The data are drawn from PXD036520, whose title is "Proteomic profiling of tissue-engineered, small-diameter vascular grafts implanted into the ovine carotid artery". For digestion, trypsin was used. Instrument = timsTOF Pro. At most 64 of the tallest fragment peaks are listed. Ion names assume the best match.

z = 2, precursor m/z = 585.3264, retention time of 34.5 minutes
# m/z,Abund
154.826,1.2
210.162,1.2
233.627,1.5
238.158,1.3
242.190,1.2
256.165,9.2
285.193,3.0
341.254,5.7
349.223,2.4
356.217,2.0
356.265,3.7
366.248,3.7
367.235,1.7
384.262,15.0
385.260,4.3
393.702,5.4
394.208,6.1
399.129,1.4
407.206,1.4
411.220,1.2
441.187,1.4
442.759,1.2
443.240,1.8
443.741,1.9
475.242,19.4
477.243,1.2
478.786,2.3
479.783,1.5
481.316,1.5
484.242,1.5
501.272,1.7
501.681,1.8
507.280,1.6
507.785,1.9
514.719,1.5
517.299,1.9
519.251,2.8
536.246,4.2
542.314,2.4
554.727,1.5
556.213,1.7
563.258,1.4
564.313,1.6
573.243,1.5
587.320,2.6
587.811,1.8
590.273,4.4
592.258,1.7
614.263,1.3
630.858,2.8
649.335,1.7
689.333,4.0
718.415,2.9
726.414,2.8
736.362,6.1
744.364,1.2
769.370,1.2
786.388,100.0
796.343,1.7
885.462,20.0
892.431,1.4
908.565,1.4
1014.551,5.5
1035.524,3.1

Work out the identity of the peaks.
y3 +WNR at 475.242 | y4 +D at 590.273 | y5 +V at 689.333 | y6 +P at 786.388 | y6++ at 393.702 | y7 +V at 885.462 | y7++ at 443.240 | y8++ +K at 507.280 | b2 +(+43.01)-IK at 285.193 | b3 +V at 384.262 | b4 +P at 481.316 | y4-NH3 at 573.243 | y6-NH3 at 769.370 | b3-H2O at 366.248 | b3-NH3 at 367.235 | a3 at 356.265 | y7++ isotope at 443.741 | y8++ isotope at 507.785

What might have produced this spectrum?
(+43.01)-IKVPVDWNR (0.85)